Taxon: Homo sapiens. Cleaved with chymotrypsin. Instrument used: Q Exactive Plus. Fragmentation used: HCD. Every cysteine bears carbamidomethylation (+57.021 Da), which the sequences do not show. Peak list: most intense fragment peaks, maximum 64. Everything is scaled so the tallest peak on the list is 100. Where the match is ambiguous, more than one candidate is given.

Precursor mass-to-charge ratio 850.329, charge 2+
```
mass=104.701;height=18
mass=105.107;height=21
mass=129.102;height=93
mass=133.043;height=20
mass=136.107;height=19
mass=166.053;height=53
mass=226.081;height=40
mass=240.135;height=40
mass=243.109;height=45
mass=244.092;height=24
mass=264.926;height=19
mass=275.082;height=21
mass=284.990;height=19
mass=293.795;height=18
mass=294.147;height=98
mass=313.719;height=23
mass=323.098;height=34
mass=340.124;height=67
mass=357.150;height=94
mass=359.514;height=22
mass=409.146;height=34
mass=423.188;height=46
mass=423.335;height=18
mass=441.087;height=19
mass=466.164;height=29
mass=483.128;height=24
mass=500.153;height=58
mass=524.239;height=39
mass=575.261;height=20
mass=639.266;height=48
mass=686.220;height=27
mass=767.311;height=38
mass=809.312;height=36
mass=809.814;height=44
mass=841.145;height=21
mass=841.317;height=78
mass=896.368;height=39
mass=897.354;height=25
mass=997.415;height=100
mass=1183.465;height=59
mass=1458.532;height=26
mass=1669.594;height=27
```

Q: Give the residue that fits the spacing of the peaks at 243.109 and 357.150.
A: Here the gap is 114.041, a match for asparagine (N) with its residue mass of 114.043.

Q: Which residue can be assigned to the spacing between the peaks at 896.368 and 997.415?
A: The residue matching the gap of 101.047 is threonine (T), residue mass 101.048.

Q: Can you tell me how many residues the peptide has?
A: The peptide is 14 residues long.

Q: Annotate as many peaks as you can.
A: {"997.415": "y8+", "294.147": "y2+", "357.150": "b3+", "841.317": "precursor-H2O++", "340.124": "b3-NH3+", "1183.465": "y10+", "500.153": "b4-NH3+", "166.053": "y1+", "639.266": "y5+", "423.188": "y3+", "243.109": "b2+", "226.081": "b2-NH3+", "524.239": "y4+", "896.368": "y7+", "686.220": "b6-NH3+", "244.092": "int. QD", "275.082": "int. NC", "133.043": "Imm-C(cam)"}

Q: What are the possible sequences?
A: QNNCGETEQDTEKM(+15.99)
Estimated probability: 0.99
Runners-up: none found

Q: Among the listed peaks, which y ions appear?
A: y1, y2, y3, y4, y5, y7, y8 and y10.

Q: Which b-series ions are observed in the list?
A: b2 and b3.

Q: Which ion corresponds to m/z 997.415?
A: m/z 997.415, ion y8+, the last 8 residues (TEQDTEKM), charge 1+.